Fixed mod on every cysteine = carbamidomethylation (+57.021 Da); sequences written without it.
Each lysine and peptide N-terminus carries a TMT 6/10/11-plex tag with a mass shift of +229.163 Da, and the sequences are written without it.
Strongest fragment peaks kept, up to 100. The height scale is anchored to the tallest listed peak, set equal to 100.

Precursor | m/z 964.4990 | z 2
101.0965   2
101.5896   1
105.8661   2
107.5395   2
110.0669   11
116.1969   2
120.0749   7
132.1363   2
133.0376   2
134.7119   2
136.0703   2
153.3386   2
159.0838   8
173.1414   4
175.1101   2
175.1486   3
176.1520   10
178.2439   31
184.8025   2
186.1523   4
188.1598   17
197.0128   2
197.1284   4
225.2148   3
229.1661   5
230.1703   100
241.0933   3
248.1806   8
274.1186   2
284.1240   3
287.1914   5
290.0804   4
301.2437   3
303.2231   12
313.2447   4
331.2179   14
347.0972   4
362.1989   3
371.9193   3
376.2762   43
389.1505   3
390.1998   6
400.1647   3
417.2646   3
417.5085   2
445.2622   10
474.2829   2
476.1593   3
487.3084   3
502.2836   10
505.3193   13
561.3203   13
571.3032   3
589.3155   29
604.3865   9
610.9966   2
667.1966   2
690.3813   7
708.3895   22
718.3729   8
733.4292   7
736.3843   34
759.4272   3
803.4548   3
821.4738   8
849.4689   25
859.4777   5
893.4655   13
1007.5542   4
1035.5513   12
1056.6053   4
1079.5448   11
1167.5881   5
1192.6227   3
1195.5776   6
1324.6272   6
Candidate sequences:
1. TNGSFLWCEVEK, probability 99%
Modifications: only the fixed ones | Elemental formula: C81[13C]8H136N18[15N]2O25S | Share of listed intensity explained: 68% | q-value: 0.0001 | Protein: Activating signal cointegrator 1 complex subunit 3 (ASCC3, Q8N3C0) | Observed mass: 1926.983 Da | Order not fixed by the main ion series: none
What each peak is: 230.1703 (tag ion), 376.2762 (y1), 736.3843 (b5), 589.3155 (b4), 849.4689 (b6), 708.3895 (a5), 331.2179 (b1), 505.3193 (y2), 893.4655 (y5), 561.3203 (a4), 303.2231 (a1), 1035.5513 (b7), 1079.5448 (y6), 502.2836 (b3), 445.2622 (b2), 604.3865 (y3), 821.4738 (a6), 718.3729 (b5-H2O), 733.4292 (y4), 1324.6272 (b9), 1195.5776 (b8), 1167.5881 (a8), 1007.5542 (a7), 290.0804 (int(CE)), 1192.6227 (y7), 476.1593 (int(WCE)), 571.3032 (b4-H2O), 487.3084 (y2-H2O), 389.1505 (int(CEV)), 417.2646 (a2), 474.2829 (a3)

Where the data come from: The sample was sourced from Homo sapiens. The study measures time-resolved protein secretion of the hepatocyte cell lines HepG2 and HepaRG after acute-phase stimulation with IL1b or IL6, using short serum-free collection windows over several days. It also tests ADAM and matrix metalloprotease inhibitors, such as TAPI-0, for their effect on cell surface shedding. Samples were multiplexed with TMT labels. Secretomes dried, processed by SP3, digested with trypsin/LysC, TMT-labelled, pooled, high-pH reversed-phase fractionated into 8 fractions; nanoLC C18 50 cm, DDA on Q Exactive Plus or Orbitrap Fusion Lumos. Proteins were proteolysed with trypsin.